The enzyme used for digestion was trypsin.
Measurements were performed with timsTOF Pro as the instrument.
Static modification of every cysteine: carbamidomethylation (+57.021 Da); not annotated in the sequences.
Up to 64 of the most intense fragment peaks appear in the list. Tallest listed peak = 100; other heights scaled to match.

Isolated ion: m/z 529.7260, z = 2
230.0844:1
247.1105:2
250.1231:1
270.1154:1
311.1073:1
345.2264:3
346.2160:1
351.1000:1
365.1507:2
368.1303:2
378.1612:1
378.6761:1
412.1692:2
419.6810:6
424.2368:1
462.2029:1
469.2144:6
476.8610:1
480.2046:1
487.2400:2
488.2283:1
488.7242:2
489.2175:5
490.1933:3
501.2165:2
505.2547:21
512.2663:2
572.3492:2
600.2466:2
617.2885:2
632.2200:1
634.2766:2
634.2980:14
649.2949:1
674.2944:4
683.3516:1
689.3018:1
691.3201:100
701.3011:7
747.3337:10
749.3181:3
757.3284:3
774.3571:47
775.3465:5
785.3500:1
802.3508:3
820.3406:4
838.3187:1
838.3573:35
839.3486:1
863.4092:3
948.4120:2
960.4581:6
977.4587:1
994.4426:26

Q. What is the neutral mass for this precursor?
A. (m/z − 1.00728) × 2 = 1057.437 Da.

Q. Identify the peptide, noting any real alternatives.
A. GYM[Oxidation]GECGIR
Chance of being right: 99%

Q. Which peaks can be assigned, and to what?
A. 311.1073 int(YM[Oxidation]); 345.2264 y3; 368.1303 b3; 419.6810 y7^2; 469.2144 y8-64^2; 488.2283 y4-17; 490.1933 b5-64; 501.2165 y8^2; 505.2547 y4; 634.2980 y5; 674.2944 y6-17; 691.3201 y6; 774.3571 y7-64; 820.3406 y7-18; 838.3573 y7

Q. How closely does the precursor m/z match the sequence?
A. theoretical_mz=529.7233; error=+5.0 ppm.

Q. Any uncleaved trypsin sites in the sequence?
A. Count: 0.